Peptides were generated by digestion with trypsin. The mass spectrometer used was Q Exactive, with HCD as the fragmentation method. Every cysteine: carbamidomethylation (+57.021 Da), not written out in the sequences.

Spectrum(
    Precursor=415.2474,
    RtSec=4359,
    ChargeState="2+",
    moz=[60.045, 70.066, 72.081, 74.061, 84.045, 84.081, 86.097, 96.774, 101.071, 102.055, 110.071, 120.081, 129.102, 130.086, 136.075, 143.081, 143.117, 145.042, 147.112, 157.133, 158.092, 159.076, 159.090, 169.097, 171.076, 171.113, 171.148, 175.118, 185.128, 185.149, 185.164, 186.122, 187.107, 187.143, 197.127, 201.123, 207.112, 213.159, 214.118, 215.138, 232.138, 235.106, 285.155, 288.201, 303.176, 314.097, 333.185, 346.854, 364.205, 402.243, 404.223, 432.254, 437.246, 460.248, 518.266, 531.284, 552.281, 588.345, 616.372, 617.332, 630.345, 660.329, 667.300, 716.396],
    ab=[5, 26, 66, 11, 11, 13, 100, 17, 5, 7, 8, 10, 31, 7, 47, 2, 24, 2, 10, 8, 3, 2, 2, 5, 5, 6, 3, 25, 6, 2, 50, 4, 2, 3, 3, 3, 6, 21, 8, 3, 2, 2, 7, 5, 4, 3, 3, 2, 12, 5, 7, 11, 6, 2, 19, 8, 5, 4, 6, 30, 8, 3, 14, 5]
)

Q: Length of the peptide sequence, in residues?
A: It has 8 residues.

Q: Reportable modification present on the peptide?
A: No.

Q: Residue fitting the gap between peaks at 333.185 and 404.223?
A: A residue mass of 71.037, that of alanine (A), matches the observed gap of 71.038.

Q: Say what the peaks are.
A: 175.118 [y(1)], 232.138 [y(2)], 333.185 [y(3)], 404.223 [y(4)], 518.266 [y(5)], 617.332 [y(6)], 716.396 [y(7)], 213.159 [b(2)], 158.092 [y(1)-17], 185.164 [a(2)], 159.076 [TG internal], 186.122 [VN-28 internal], 214.118 [VN internal], 285.155 [VNA internal], 72.081 [Imm-V], 74.061 [Imm-T], 86.097 [Imm-L/I]

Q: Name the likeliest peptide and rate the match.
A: LVVNATGR
Confidence in the match: 99%

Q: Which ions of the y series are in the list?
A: y1, y2, y3, y4, y5, y6 and y7.

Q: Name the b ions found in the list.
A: b2.

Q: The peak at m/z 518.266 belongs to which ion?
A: Peak at m/z 518.266, assigned y(5): the last 5 residues (NATGR), charge 1+.